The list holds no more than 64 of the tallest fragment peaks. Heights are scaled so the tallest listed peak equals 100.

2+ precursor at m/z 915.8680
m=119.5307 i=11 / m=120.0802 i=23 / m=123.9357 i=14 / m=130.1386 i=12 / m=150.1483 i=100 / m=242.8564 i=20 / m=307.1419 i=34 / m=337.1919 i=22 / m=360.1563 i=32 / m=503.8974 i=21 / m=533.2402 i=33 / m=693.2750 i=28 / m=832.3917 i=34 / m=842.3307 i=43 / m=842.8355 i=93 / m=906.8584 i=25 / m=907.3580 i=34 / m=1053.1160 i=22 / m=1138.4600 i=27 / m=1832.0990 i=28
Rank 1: FPDGEFTTQDC[Carbamidomethyl]PEC[Carbamidomethyl]K
How sure: 90%
Mods: carbamidomethylation on C11 and carbamidomethylation on C14
Molecular formula: C77H111N19O29S2
Theoretical neutral mass: 1829.7237 Da
Precursor mass error: -1.2 ppm
Bonds covered: 6 of 14
Protein's organism: Equus caballus
Neutral mass: 1829.721 Da
Specificity: one end was not made by the enzyme
Assignments: 120.08 is immonium F, 307.14 is y2, 360.16 is b3, 533.24 is y4, 693.28 is b6, 842.33 is y14 2+, 906.86 is p-H2O 2+, 907.36 is p-NH3 2+, 1138.46 is b10

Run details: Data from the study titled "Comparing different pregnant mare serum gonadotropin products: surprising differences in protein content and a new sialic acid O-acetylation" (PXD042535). This one is from Equus caballus. The protease here was trypsin. MS/MS acquired on Q Exactive.